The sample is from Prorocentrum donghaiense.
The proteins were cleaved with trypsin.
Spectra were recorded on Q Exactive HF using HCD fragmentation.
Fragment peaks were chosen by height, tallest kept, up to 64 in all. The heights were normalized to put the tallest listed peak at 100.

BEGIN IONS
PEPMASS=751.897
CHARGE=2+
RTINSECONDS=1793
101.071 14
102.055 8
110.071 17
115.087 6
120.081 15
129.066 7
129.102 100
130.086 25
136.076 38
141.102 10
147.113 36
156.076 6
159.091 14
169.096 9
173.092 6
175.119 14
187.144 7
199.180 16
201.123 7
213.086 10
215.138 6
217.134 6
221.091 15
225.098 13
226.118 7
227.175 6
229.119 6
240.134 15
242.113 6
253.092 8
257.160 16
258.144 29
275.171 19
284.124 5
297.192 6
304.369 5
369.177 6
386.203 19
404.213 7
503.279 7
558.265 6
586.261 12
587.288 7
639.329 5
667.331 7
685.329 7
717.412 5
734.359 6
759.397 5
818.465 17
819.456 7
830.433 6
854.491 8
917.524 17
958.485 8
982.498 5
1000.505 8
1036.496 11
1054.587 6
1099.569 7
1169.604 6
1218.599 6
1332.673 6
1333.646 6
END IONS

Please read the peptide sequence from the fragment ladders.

Neutral precursor mass: 1501.779 Da, from m/z 751.897 at charge 2+.

y series, C-terminal end first, starting from the mass of water plus a proton (19.018):
y1 147.113: +128.095 = K
y2 275.171: +128.058 = Q
y3 404.213: +129.042 = E
y4 503.279: +99.066 = V
y6 717.412: +214.133 = maybe L/I + T; order not shown
y7 818.465: +101.053 = T
y8 917.524: +99.059 = V
y9 1054.587: +137.063 = H
y10 1169.604: +115.017 = a mass that would fit D
Last y ion to MH+: 333.18 = unidentified residues

b series read N-terminus first; origin at a proton (1.007):
b2 221.091: +220.084 = maybe G + Y; order not shown
b(n) 586.261: +365.170 = unidentified residues
b(n) 685.329: +99.068 = V
b(n) 1000.505: +315.176 = unidentified residues
b(n) 1099.569: +99.064 = V
Delta mass, final b ion to full peptide (MH+ minus water): 385.21 = unidentified residues

Joining the ladders at b 221.091 and y 1169.604: 113.10 = L/I

Together the steps give [220.084]L[115.017]HVT[214.133]VEQK, with each open stretch written as its mass. L is written for L/I.

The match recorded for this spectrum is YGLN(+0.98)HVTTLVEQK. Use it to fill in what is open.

Gap 220.084 -> YG (220.085)
Gap 115.017 -> N(+0.98) (115.027)
Gap 214.133 -> TL (214.132)
Total: 1501.778 Da calculated, 1501.779 Da from the precursor.

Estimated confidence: confident, 99%
Assignments: 101.071 Q immonium, 102.055 E immonium, 110.071 H immonium, 129.102 y1-H2O, 130.086 y1-NH3, 136.076 Y immonium, 147.113 y1, 187.144 int(TL-CO), 201.123 int(VT), 215.138 int(TL), 221.091 b2, 225.098 int(N(+0.98)H-CO), 229.119 int(LN(+0.98)), 253.092 int(N(+0.98)H), 257.160 y2-H2O, 258.144 y2-NH3, 275.171 y2, 386.203 y3-H2O, 404.213 y3, 503.279 y4, 558.265 a5, 586.261 b5, 685.329 b6, 717.412 y6, 818.465 y7, 917.524 y8, 982.498 b9-H2O, 1000.505 b9, 1054.587 y9, 1099.569 b10, 1169.604 y10